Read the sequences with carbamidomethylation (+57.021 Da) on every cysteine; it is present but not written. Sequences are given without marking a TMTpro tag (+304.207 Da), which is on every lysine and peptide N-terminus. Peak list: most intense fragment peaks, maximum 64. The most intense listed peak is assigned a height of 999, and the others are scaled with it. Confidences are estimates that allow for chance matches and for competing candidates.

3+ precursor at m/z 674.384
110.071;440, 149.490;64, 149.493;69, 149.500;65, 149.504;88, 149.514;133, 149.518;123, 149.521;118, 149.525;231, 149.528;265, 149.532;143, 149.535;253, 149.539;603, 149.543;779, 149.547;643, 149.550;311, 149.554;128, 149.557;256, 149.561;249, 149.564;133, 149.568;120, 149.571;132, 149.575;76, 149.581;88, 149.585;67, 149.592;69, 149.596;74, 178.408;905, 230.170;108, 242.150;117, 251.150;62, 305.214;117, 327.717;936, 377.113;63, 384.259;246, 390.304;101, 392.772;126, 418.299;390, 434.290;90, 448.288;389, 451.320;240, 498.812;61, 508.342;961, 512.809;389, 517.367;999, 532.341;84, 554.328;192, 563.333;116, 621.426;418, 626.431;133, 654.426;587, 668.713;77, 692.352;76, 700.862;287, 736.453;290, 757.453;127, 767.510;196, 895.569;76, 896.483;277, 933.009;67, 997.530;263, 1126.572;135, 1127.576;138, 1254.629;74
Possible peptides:
1. IVHLQETCDLGK - 0.99
Modified residues: only the fixed ones
Elemental formula: C76[13C]14H151N19[15N]4O26S
Residues the ladder does not order: none
Fragment assignments:
110.071;440 immonium H, 149.490;64 unassigned, 149.493;69 unassigned, 149.500;65 unassigned, 149.504;88 unassigned, 149.514;133 unassigned, 149.518;123 unassigned, 149.521;118 unassigned, 149.525;231 unassigned, 149.528;265 unassigned, 149.532;143 unassigned, 149.535;253 unassigned, 149.539;603 unassigned, 149.543;779 unassigned, 149.547;643 unassigned, 149.550;311 unassigned, 149.554;128 unassigned, 149.557;256 unassigned, 149.561;249 unassigned, 149.564;133 unassigned, 149.568;120 unassigned, 149.571;132 unassigned, 149.575;76 unassigned, 149.581;88 unassigned, 149.585;67 unassigned, 149.592;69 unassigned, 149.596;74 unassigned, 178.408;905 unassigned, 230.170;108 unassigned, 242.150;117 int. LQ, 251.150;62 int. HL, 305.214;117 whole tag, 327.717;936 b3++, 377.113;63 int. TCD, 384.259;246 b4++, 390.304;101 a1, 392.772;126 unassigned, 418.299;390 b1, 434.290;90 y1-NH3, 448.288;389 b5++, 451.320;240 y1, 498.812;61 unassigned, 508.342;961 y2, 512.809;389 b6++, 517.367;999 b2, 532.341;84 unassigned, 554.328;192 b7-H2O++, 563.333;116 b7++, 621.426;418 y3, 626.431;133 a3, 654.426;587 b3, 668.713;77 parent-NH3+++, 692.352;76 b9-NH3++, 700.862;287 b9++, 736.453;290 y4, 757.453;127 unassigned, 767.510;196 b4, 895.569;76 b5, 896.483;277 y5, 933.009;67 unassigned, 997.530;263 y6, 1126.572;135 y7, 1127.576;138 y7 isotope, 1254.629;74 y8

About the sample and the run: Organism: Homo sapiens. Sample details: strain: HCT116; material: cell lysate; extract: soluble fraction after 48-58 °C heat gradient; multiplexed treatments: water control, O-acetyl-ADP-ribose, ADP-ribose, nicotinamide, NAD, AMP (1 mM each). The protease used was trypsin. The mass spectrometer used was Orbitrap Fusion Lumos, with HCD as the fragmentation method.